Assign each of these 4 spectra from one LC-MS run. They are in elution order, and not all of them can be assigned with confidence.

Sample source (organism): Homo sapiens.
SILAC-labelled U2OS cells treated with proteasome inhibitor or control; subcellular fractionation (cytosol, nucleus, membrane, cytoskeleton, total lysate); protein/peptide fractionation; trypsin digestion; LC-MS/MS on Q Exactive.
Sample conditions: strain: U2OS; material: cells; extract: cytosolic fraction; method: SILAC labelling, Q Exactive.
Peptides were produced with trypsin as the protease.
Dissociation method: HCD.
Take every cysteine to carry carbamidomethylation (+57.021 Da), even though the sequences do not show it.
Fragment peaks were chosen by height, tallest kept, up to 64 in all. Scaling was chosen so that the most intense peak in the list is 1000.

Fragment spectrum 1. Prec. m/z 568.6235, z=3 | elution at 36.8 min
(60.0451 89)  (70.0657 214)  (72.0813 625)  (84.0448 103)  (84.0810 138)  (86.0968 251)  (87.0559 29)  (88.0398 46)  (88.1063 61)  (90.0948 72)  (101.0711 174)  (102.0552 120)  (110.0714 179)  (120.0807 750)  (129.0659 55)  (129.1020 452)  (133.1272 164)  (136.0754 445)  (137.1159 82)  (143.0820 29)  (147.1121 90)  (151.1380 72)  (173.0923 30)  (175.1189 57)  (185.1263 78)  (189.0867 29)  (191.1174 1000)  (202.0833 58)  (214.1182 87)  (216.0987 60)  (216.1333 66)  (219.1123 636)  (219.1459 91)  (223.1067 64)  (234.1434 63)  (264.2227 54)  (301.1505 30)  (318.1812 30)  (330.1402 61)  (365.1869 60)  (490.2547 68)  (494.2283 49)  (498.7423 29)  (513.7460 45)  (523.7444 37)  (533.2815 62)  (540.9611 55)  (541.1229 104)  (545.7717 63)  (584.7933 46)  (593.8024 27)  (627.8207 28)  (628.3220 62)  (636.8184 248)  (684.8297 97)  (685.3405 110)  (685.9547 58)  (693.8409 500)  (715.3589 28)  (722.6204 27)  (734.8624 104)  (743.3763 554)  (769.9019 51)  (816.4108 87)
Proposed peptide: AFVNSQIQGHKEMSK
Confidence: 99%
Calculated mass: 1702.8461 Da; Backbone bonds with an ion: 8 of 14; Observed mass: 1702.849 Da; Residues the ladder does not order: A1-F2, S5-Q8, G9-K11
Peak labels: 191.1174 (a2) | 120.0807 (imm F) | 219.1123 (b2) | 72.0813 (imm V) | 743.3763 (y13++) | 693.8409 (y12++) | 129.1020 (y1-H2O) | 86.0968 (imm L/I) | 636.8184 (y11++) | 110.0714 (imm H) | 101.0711 (imm Q) | 84.0810 (imm K-NH3) | 102.0552 (imm E) | 685.3405 (y12-NH3++) | 734.8624 (y13-NH3++) | 84.0448 (imm E-H2O) | 684.8297 (y12-H2O++) | 147.1121 (y1) | 60.0451 (imm S) | 214.1182 (int(VN)) | 816.4108 (y7) | 216.1333 (y2-H2O) | 234.1434 (y2) | 330.1402 (int(NSQ)) | 216.0987 (int(SQ)) | 365.1869 (y3) | 202.0833 (int(NS)) | 494.2283 (y4) | 584.7933 (y10-NH3++) | 318.1812 (b3) | 301.1505 (int(VNS)) | 87.0559 (imm N) | 627.8207 (y11-H2O++)

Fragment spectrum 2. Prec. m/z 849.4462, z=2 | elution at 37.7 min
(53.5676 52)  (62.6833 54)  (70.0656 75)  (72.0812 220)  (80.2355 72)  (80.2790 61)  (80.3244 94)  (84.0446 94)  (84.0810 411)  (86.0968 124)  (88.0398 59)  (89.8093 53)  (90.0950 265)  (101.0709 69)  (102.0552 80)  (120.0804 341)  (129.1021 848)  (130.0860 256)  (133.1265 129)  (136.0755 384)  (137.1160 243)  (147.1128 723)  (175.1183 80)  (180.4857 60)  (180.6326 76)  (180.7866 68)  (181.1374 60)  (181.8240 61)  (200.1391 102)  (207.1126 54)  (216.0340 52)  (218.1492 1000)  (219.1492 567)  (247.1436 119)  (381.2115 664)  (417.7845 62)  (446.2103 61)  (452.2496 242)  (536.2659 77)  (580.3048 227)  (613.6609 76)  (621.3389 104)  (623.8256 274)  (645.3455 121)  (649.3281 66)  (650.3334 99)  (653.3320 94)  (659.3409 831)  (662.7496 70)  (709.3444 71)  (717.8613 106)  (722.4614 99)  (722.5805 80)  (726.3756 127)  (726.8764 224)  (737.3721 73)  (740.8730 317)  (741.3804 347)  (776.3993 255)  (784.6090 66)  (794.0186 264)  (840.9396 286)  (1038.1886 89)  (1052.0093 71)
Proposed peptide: FVKERTEVEQAYAK
Confidence: 99%
Calculated mass: 1696.8784 Da; Backbone bonds with an ion: 7 of 13; Observed mass: 1696.878 Da; Residues the ladder does not order: F1-V2, K3-V8
Peak labels: 218.1492 (y2) | 129.1021 (y1-H2O) | 659.3409 (b11++) | 147.1128 (y1) | 381.2115 (y3) | 219.1492 (a2) | 84.0810 (imm K-NH3) | 136.0755 (imm Y) | 741.3804 (b12++ isotope) | 120.0804 (imm F) | 740.8730 (b12++) | 840.9396 (prec-NH3++) | 623.8256 (b10++) | 130.0860 (y1-NH3) | 776.3993 (b13++) | 452.2496 (y4) | 580.3048 (y5) | 72.0812 (imm V) | 726.3756 (y12++) | 247.1436 (b2) | 717.8613 (y12-NH3++) | 200.1391 (y2-H2O) | 650.3334 (b11-H2O++) | 84.0446 (imm E-H2O) | 102.0552 (imm E) | 709.3444 (y6) | 101.0709 (imm Q)

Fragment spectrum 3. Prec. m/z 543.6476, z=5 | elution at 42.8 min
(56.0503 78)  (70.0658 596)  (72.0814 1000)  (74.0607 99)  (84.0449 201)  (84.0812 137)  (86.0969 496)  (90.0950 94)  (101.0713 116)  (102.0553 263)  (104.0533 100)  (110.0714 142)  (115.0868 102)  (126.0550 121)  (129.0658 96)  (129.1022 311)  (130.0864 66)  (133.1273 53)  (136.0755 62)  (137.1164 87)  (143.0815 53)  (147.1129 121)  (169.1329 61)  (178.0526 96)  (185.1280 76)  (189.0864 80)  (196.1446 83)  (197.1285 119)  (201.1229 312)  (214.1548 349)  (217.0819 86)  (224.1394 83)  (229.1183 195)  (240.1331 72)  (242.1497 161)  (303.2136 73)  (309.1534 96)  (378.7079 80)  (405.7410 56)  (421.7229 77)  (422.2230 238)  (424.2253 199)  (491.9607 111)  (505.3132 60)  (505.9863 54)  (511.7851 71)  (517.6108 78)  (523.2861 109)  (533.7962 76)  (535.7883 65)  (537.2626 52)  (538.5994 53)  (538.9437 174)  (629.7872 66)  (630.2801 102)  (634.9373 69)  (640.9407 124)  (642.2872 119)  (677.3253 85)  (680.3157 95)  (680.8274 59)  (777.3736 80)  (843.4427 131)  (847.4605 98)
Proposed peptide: VEEKPPNPM[Oxidation]EGMTEEQKEHEAMK
Confidence: 35%
Alternatives: VEEKPPNPMEGM[Oxidation]TEEQKEHEAMK (25%)
Same sequence; the site is what is uncertain.
Observed mass: 2713.202 Da
Peak labels (top candidate): 72.0814 (imm V) | 70.0658 (imm P) | 201.1229 (a2) | 129.1022 (y1-H2O) | 102.0553 (imm E) | 84.0449 (imm E-H2O) | 229.1183 (b2) | 110.0714 (imm H) | 84.0812 (imm K-NH3) | 640.9407 (y16+++) | 147.1129 (y1) | 101.0713 (imm Q) | 104.0533 (imm M) | 74.0607 (y1++) | 309.1534 (int(PPN)) | 680.3157 (y11++) | 777.3736 (b7-NH3) | 629.7872 (y10++) | 130.0864 (y1-NH3)

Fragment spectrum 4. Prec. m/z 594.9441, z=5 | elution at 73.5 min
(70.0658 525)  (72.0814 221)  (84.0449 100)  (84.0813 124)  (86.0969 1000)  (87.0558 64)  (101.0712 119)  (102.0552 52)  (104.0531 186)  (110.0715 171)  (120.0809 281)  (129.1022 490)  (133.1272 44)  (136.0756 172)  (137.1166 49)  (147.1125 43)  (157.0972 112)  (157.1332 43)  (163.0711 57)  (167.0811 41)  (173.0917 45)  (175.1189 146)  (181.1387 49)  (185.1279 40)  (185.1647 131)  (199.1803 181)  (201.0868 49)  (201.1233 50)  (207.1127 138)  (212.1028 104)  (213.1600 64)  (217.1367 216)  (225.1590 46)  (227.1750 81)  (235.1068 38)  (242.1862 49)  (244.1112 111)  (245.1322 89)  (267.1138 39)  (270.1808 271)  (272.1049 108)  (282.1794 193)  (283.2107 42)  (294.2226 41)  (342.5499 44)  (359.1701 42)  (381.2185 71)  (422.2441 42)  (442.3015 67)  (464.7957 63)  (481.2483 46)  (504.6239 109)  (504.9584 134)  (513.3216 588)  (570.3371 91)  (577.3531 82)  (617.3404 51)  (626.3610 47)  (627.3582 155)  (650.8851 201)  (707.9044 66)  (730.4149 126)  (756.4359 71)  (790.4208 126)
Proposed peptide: ILKSPAGSIVHELNPNFQPPKRPFKR
Confidence: 90%
Calculated mass: 2969.6716 Da; Backbone bonds with an ion: 10 of 25; Observed mass: 2969.684 Da; Residues the ladder does not order: K3-S4, A6-N14, P20-K25
Peak labels: 86.0969 (imm L/I) | 513.3216 (y8++) | 70.0658 (imm P) | 120.0809 (imm F) | 270.1808 (b5++) | 72.0814 (imm V) | 650.8851 (y10++) | 199.1803 (a2) | 110.0715 (imm H) | 175.1189 (y1) | 504.9584 (y12+++ isotope) | 185.1647 (int(IV-CO)) | 730.4149 (b14++) | 84.0813 (imm K-NH3) | 101.0712 (imm Q) | 504.6239 (y12+++) | 212.1028 (int(NP)) | 84.0449 (imm E-H2O) | 577.3531 (y9++) | 227.1750 (b2) | 756.4359 (y12++) | 442.3015 (b4) | 707.9044 (y11++) | 213.1600 (int(IV)) | 87.0558 (imm N) | 464.7957 (y7++) | 102.0552 (imm E) | 201.1233 (int(SI)) | 242.1862 (int(LK)) | 342.5499 (y8+++) | 359.1701 (int(PNF))